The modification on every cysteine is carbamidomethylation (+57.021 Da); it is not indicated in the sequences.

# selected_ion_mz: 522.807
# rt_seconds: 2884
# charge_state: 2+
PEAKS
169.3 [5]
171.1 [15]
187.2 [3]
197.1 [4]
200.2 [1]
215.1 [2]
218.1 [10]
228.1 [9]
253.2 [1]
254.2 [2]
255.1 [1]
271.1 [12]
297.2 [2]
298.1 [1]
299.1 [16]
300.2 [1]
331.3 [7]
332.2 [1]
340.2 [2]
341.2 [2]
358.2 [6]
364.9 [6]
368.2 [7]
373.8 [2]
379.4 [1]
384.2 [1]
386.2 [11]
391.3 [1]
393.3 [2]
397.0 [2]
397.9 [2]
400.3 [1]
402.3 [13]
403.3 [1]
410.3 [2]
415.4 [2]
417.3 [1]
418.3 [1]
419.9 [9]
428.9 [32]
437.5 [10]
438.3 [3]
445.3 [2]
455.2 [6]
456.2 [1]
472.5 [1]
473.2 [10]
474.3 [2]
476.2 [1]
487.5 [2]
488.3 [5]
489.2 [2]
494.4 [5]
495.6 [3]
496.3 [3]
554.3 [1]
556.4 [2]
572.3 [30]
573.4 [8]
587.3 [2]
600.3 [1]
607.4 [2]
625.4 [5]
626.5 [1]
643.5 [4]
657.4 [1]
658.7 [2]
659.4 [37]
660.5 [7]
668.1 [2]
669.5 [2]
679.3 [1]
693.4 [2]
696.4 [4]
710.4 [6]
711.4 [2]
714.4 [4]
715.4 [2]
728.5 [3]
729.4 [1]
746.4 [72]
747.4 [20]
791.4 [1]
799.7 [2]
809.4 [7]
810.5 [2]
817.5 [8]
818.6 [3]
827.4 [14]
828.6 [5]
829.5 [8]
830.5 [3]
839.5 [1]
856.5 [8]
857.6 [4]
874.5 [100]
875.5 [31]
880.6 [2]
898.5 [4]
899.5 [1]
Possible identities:
  GIGASSGIAIAK	secure
Modifications: none | Elemental formula: C45H81N13O15 | Calculated monoisotopic mass: 1043.5975 Da | Cleavages seen: 10 of 11 | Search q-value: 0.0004 | Measured neutral mass: 1043.599 Da | Residues whose order the peaks leave open: G7-I8
Fragment ions: 171.1 b2, 218.1 y2, 228.1 b3, 271.1 a4, 299.1 b4, 331.3 y3, 358.2 a5, 368.2 b5-H2O, 373.8 y8 2+, 386.2 b5, 402.3 y4, 403.3 y4 M+1, 428.9 y10-H2O 2+, 455.2 b6-H2O, 456.2 b6-H2O M+1, 473.2 b6, 474.3 b6 M+1, 494.4 y11 2+, 572.3 y6, 573.4 y6 M+1, 625.4 b8-H2O, 626.5 b8-H2O M+1, 643.5 b8, 659.4 y7, 660.5 y7 M+1, 696.4 b9-H2O, 714.4 b9, 715.4 b9 M+1, 746.4 y8, 747.4 y8 M+1, 809.4 b10-H2O, 810.5 b10-H2O M+1, 817.5 y9, 818.6 y9 M+1, 827.4 b10, 828.6 b10 M+1, 856.5 y10-H2O, 857.6 y10-H2O M+1, 874.5 y10, 875.5 y10 M+1, 880.6 b11-H2O, 898.5 b11, 899.5 b11 M+1

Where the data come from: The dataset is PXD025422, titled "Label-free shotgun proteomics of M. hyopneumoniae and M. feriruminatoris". Species listed for the study: Mesomycoplasma hyopneumoniae 232 and Mycoplasma feriruminatoris. Sample details: strain: 232; material: cells; medium: Hayflick medium without glucose with 0.5% sodium pyruvate; time: 48 h growth. Proteolysis was carried out with trypsin. The measurements used LTQ Orbitrap Velos as the mass spectrometer and CID for fragmentation. Fragment masses are of low resolution, good to about 0.5 m/z.